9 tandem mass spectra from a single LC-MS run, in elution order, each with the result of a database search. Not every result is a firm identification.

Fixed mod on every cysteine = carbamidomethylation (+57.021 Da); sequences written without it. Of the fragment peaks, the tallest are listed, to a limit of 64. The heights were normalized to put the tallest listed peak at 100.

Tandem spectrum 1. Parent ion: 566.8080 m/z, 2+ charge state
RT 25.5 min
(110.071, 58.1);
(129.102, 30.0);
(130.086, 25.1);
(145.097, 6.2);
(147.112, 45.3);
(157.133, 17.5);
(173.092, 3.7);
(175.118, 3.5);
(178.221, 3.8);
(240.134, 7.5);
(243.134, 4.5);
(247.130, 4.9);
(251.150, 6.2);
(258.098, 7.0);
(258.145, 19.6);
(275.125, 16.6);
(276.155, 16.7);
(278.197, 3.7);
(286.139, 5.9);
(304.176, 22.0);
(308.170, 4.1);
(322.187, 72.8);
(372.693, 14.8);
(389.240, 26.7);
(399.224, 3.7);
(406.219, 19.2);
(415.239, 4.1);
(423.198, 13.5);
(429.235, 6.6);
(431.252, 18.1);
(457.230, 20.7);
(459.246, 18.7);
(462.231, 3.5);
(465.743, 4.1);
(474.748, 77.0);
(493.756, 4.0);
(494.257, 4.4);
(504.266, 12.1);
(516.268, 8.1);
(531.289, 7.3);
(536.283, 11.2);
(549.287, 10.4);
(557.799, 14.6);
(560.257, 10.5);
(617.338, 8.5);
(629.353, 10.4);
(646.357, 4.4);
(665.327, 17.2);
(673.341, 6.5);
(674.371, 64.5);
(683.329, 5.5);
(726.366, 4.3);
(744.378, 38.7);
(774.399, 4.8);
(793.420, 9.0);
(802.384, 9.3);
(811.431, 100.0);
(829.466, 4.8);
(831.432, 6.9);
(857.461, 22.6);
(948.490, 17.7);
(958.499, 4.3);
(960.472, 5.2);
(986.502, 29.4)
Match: ALHHGIDLEK
How sure: confident
Modifications: none | Formula: C50H81N15O15 | Calculated monoisotopic mass: 1131.6037 Da | Matched intensity: 84% | Cleavages seen: 9 of 9
What each peak is: 110.071 imm(H) | 129.102 y1-H2O | 130.086 y1-NH3 | 147.112 y1 | 157.133 a2 | 243.134 internal-LE | 247.130 internal-HH-CO | 251.150 internal-LH | 258.145 y2-H2O | 275.125 internal-HH | 276.155 y2 | 286.139 internal-GID | 304.176 b3-H2O | 308.170 internal-HGI | 322.187 b3 | 372.693 b7^2 | 389.240 y3 | 399.224 internal-GIDL | 406.219 y7^2 | 423.198 internal-HGID | 429.235 b8^2 | 431.252 a4 | 459.246 b4 | 465.743 y8-H2O^2 | 474.748 y8^2 | 493.756 b9^2 | 494.257 b9^2 iso1 | 504.266 y4 | 516.268 b5 | 531.289 y9^2 | 557.799 prec-H2O^2 | 629.353 b6 | 674.371 y6 | 726.366 b7-H2O | 744.378 b7 | 793.420 y7-H2O | 811.431 y7 | 829.466 a8 | 857.461 b8 | 948.490 y8 | 986.502 b9

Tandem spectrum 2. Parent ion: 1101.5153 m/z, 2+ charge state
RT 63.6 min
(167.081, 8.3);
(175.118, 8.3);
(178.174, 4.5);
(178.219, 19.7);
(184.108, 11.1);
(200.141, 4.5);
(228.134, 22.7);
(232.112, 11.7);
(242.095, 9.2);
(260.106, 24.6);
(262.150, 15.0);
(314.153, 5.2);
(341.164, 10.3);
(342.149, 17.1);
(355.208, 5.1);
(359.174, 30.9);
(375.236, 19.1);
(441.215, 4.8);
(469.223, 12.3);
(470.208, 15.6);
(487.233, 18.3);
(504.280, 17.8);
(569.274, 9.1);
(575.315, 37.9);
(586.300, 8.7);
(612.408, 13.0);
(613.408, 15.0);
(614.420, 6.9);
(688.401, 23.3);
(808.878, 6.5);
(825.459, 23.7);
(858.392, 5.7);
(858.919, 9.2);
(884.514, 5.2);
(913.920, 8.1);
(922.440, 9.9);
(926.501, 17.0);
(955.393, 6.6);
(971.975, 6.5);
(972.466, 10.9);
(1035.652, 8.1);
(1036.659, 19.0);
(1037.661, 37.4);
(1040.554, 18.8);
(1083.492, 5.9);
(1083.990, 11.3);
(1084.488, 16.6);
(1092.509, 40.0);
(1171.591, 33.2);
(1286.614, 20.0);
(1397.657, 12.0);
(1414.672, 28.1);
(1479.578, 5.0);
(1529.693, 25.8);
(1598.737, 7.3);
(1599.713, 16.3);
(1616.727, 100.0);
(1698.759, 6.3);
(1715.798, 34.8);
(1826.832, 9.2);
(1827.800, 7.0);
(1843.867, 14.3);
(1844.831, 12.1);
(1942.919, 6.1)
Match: QMVQVSDQDMNTHLAEISR
How sure: confident
Modifications: none | Formula: C89H148N28O33S2 | Calculated monoisotopic mass: 2201.0205 Da | Matched intensity: 76% | Cleavages seen: 17 of 18
What each peak is: 175.118 y1 | 200.141 internal-VQ-CO | 228.134 internal-VQ | 232.112 a2 | 242.095 b2-H2O | 260.106 b2 | 262.150 y2 | 341.164 b3-H2O | 342.149 b3-NH3 | 359.174 b3 | 375.236 y3 | 469.223 b4-H2O | 470.208 b4-NH3 | 487.233 b4 | 504.280 y4 | 569.274 b5-NH3 | 575.315 y5 | 586.300 b5 | 688.401 y6 | 808.878 y14^2 | 825.459 y7 | 858.392 y15^2 | 913.920 y16-NH3^2 | 922.440 y16^2 | 926.501 y8 | 971.975 y17^2 | 1040.554 y9 | 1092.509 prec-H2O^2 | 1171.591 y10 | 1286.614 y11 | 1397.657 y12-NH3 | 1414.672 y12 | 1529.693 y13 | 1598.737 y14-H2O | 1599.713 y14-NH3 | 1616.727 y14 | 1698.759 b15 | 1715.798 y15 | 1826.832 y16-NH3 | 1827.800 b16 | 1843.867 y16 | 1942.919 y17

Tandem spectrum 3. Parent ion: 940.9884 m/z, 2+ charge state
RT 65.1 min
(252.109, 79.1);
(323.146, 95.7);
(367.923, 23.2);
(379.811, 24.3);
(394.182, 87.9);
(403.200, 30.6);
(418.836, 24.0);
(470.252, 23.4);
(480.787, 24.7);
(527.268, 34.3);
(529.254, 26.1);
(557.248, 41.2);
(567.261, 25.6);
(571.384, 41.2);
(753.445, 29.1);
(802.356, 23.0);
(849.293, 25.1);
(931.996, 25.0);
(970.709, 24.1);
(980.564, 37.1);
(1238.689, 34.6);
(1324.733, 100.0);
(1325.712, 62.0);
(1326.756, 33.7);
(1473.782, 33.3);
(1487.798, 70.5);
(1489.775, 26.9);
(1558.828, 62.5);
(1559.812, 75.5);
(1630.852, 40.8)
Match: GGHAAYSSAVNILLGHGTR
How sure: confident
Modifications: none | Formula: C81H129N27O25 | Calculated monoisotopic mass: 1879.9653 Da | Matched intensity: 57% | Cleavages seen: 9 of 18
What each peak is: 252.109 b3 | 323.146 b4 | 394.182 b5 | 470.252 y4 | 527.268 y5 | 529.254 a6 | 557.248 b6 | 753.445 y7 | 802.356 b9 | 931.996 prec-H2O^2 | 980.564 y9 | 1324.733 y13 | 1487.798 y14 | 1558.828 y15

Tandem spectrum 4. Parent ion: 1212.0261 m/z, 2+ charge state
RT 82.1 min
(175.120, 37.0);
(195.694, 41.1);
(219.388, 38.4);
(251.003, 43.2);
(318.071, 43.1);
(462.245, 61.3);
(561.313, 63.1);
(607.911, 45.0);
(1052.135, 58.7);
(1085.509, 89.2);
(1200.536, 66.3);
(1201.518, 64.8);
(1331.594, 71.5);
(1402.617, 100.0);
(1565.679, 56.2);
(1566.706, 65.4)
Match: SEGGLGGNWYAMDNSGEHVTWR
How sure: probable
Modifications: none | Formula: C104H147N31O35S | Calculated monoisotopic mass: 2422.0397 Da | Matched intensity: 50% | Cleavages seen: 7 of 21
What each peak is: 175.120 y1 | 462.245 y3 | 561.313 y4 | 1085.509 y9 | 1200.536 y10 | 1402.617 y12 | 1565.679 y13

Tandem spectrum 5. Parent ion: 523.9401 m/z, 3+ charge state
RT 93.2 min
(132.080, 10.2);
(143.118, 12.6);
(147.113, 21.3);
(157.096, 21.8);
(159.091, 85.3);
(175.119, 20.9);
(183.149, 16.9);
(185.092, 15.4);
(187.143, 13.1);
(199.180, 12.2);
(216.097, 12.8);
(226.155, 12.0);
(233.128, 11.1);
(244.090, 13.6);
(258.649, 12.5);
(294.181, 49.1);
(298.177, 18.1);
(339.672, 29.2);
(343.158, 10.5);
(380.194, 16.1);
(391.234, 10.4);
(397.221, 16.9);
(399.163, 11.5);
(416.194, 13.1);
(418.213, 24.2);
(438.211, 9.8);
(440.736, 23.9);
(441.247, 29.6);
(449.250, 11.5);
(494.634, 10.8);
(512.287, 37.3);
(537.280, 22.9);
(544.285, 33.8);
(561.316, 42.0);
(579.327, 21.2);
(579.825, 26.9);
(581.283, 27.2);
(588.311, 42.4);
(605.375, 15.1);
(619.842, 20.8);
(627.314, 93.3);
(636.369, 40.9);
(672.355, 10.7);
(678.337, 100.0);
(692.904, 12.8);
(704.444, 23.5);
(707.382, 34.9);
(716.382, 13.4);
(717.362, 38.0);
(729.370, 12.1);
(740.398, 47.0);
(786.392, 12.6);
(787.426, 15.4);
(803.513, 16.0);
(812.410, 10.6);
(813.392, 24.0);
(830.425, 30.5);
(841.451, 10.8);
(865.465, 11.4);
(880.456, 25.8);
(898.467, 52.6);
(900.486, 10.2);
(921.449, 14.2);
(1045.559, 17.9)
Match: KPGNFQGTLDAFFK
How sure: confident
Modifications: none | Formula: C74H108N18O20 | Calculated monoisotopic mass: 1568.7987 Da | Matched intensity: 37% | Cleavages seen: 11 of 13
What each peak is: 147.113 y1 | 226.155 b2 | 294.181 y2 | 380.194 b4-NH3 | 397.221 b4 | 416.194 internal-PGNF | 440.736 y8-H2O^2 | 441.247 y3 | 512.287 y4 | 544.285 b5 | 627.314 y5 | 672.355 b6 | 729.370 b7 | 740.398 y6 | 812.410 b8-H2O | 813.392 b8-NH3 | 830.425 b8 | 841.451 y7 | 880.456 y8-H2O | 898.467 y8
Likely interfering peptide: SPILLGSLAHQIYR (3+), giving 175.119 y1 | 185.092 b2 | 298.177 b3 | 579.327 y4 | 716.382 y5 | 787.426 y6

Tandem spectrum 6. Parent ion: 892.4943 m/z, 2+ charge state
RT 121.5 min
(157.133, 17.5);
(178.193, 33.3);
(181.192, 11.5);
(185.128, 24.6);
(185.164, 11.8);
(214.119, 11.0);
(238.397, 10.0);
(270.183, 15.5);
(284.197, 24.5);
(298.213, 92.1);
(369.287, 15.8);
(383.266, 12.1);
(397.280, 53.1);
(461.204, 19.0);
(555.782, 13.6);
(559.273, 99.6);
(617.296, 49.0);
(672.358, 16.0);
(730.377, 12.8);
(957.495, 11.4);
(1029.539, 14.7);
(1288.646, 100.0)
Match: ALIVVPYAEGVIPDEAK
How sure: probable
Modifications: none | Formula: C83H134N18O25 | Calculated monoisotopic mass: 1782.9768 Da | Matched intensity: 77% | Cleavages seen: 7 of 16
What each peak is: 157.133 a2 | 185.128 b2 | 270.183 internal-GVI | 298.213 b3 | 369.287 a4 | 397.280 b4 | 461.204 internal-PYAE | 559.273 y5 | 617.296 internal-PYAEGV | 672.358 y6 | 957.495 y9 | 1288.646 y12

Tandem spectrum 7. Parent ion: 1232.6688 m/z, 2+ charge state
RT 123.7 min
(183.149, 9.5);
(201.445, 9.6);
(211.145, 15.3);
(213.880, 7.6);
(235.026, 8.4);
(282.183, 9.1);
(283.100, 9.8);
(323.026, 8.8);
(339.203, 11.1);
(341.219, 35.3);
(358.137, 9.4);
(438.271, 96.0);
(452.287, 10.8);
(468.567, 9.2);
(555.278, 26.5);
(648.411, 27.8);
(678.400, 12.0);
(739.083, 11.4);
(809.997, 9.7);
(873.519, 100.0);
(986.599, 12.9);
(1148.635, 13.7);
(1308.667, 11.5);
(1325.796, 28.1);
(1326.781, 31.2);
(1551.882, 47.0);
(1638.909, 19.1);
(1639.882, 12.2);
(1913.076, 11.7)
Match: GIPLATGDTSPEPELLPGAPLPPPK
How sure: probable
Modifications: none | Formula: C113H182N26O35 | Calculated monoisotopic mass: 2463.3261 Da | Matched intensity: 72% | Cleavages seen: 9 of 24
What each peak is: 183.149 internal-IP-CO | 211.145 internal-IP | 282.183 internal-PLA | 339.203 internal-LPGA | 341.219 y3 | 438.271 y4 | 452.287 b5 | 555.278 internal-PLATGD | 648.411 y6 | 873.519 y9 | 986.599 y10 | 1325.796 y13 | 1551.882 y15 | 1638.909 y16

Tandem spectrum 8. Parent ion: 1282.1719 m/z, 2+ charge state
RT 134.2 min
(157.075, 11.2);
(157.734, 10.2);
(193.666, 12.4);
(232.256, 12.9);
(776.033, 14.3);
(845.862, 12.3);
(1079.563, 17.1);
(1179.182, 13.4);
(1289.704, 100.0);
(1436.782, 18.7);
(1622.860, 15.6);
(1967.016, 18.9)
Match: VLQASVLDDWFPLQGGQGQVHLR
How sure: possible
What each peak is: 1079.563 y10 | 1289.704 y12 | 1436.782 y13 | 1622.860 y14

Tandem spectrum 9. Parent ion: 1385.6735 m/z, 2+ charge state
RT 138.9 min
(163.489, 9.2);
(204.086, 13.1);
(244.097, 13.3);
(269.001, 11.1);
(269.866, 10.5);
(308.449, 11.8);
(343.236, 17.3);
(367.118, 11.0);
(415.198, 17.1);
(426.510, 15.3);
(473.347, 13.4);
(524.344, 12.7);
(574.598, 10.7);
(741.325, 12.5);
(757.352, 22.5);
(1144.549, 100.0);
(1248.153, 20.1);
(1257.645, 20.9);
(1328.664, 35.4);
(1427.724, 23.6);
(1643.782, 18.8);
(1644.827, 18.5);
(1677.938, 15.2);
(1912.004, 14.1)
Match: WVEENVPSSVTDVALPALLDSDEER
How sure: probable
Modifications: none | Formula: C120H188N30O45 | Calculated monoisotopic mass: 2769.3345 Da | Matched intensity: 51% | Cleavages seen: 7 of 24
What each peak is: 415.198 b3 | 757.352 b6 | 1144.549 y10 | 1257.645 y11 | 1328.664 y12 | 1427.724 y13 | 1643.782 y15

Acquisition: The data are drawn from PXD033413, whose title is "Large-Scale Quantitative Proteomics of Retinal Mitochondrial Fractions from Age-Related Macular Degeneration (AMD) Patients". This one is from Homo sapiens. Sample details: material: retinal pigment epithelium, organelle-enriched fraction; clinical group: early AMD (Minnesota Grading System stage 2). Protease: trypsin. Acquisition was done on Orbitrap Fusion Lumos.